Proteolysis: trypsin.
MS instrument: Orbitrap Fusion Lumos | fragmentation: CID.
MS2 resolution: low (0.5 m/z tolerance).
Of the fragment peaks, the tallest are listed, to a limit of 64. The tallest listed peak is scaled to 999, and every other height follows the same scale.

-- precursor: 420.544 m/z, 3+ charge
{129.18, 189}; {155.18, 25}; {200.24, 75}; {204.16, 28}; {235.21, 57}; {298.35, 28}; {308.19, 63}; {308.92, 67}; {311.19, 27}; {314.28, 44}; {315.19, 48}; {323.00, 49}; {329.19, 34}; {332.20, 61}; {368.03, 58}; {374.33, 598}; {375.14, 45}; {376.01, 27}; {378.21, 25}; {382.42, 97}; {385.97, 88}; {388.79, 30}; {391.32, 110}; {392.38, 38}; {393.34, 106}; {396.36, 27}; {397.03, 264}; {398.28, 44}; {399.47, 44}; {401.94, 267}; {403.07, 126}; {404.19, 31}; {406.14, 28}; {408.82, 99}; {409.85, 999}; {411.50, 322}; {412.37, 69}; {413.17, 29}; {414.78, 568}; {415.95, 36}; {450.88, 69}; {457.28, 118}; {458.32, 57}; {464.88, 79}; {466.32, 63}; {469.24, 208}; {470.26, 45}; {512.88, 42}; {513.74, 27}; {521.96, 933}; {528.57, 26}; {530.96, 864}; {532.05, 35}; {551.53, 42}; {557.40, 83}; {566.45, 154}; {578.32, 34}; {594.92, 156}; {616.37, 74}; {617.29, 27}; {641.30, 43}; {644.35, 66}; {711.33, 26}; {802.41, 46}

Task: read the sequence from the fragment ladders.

At charge 3+, a precursor m/z of 420.544 gives a neutral mass of 1258.610 Da.

With water plus a proton (19.018) as the starting point, the y ladder from the C-terminus reads:
y2 204.16: +185.14 = perhaps A + N, or G + K/Q (order unknown)
y3 332.20: +128.04 = K/Q
y4 469.24: +137.04 = H
y5 616.37: +147.13 = F
y6 802.41: +186.04 = W
Going from the last y ion to the whole peptide (MH+): 457.21 = a gap (residues unknown)

Beginning at a proton (1.007), read the b ions from the N-terminus:
b2 200.24: +199.23 = perhaps A + K/Q (order unknown)
b3 329.19: +128.95 = E
b5 644.35: +315.16 = perhaps E + W (order unknown)

Across the two ladders, b 329.19 to the complement of y 802.41: 129.02 = E

Result: [199.23]EEWFH(K/Q)[185.14], incomplete where a mass is shown.

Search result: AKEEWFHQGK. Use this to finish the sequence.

199.23 Da is AK, whose residues add up to 199.132.
185.14 Da is GK, whose residues add up to 185.116.
The peptide's calculated mass is 1258.609 Da.

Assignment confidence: confident
Fragment ions:
y2 204.16
y3 332.20
y4 469.24
y5 616.37
y6 802.41
y6^2+ 401.94
y7^2+ 466.32
y8^2+ 530.96
y9^2+ 594.92
y9^3+ 397.03
b2 200.24
b3 329.19
b5 644.35
b7^2+ 464.88
b9^2+ 557.40
y1-H2O 129.18
y7-H2O^2+ 457.28
y8-H2O^2+ 521.96
prec-H2O^3+ 414.78
y4 isotope 470.26
y5 isotope 617.29